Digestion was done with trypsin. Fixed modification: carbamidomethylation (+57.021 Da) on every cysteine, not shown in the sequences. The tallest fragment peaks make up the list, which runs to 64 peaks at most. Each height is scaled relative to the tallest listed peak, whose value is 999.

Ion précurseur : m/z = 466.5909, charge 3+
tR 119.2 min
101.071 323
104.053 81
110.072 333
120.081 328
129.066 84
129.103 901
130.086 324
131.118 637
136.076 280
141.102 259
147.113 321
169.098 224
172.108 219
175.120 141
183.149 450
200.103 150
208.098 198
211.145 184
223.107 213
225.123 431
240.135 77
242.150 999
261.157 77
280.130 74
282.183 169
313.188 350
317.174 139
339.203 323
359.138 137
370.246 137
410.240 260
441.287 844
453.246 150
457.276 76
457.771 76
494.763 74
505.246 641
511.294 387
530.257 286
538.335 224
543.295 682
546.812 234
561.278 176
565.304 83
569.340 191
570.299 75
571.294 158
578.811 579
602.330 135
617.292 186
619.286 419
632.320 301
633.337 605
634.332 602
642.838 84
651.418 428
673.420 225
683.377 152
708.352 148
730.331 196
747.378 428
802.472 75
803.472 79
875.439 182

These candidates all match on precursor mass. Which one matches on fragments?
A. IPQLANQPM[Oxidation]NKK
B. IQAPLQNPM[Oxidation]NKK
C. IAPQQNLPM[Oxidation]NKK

IQAPLQNPM[Oxidation]NKK (B). Per candidate, the matched b and y ions number 7 for A, 12 for B and 7 for C.

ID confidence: very high, 99%
Peak annotations: 147.113 (y1), 633.337 (y5), 317.174 (y5 2+), 747.378 (y6), 875.439 (y7), 494.763 (y8 2+), 543.295 (y9 2+), 578.811 (y10 2+), 642.838 (y11 2+), 242.150 (b2), 313.188 (b3), 410.240 (b4), 129.103 (y1-H2O), 130.086 (y1-NH3), 569.340 (y5-CH4SO), 511.294 (y9-CH4SO 2+), 546.812 (y10-CH4SO 2+), 570.299 (y10-NH3 2+), 634.332 (y11-NH3 2+), 225.123 (b2-NH3), 282.183 (APL internal), 339.203 (PLQ internal), 359.138 (NPM[Oxidation] internal), 453.246 (PLQN internal), 101.071 (immonium Q), 104.053 (immonium M)